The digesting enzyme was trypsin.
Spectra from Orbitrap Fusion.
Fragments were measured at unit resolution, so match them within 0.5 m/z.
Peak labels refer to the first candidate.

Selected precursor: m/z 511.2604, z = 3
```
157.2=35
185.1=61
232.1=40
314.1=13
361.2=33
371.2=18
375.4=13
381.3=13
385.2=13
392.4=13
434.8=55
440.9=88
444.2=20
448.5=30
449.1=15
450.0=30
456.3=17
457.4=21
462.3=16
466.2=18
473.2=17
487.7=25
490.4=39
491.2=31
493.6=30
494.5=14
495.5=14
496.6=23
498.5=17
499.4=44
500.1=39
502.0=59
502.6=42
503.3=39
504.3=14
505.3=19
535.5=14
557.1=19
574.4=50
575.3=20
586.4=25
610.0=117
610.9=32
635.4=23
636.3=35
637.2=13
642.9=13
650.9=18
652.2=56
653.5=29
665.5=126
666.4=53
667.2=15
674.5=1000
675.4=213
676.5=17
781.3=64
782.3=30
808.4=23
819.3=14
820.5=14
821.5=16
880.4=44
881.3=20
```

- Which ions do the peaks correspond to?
  y11(2+) 674.5; y11-18(2+) 665.5; y10(2+) 610.0; b2 185.1; y9(2+) 574.4; y2 232.1; y5 636.3; y3 361.2; b10(2+) 586.4; b6 635.4; y5 M+1 637.2

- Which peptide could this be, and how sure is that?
  AIEALHNFQFEGR
ID confidence: almost certain

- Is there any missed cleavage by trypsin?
  No missed sites.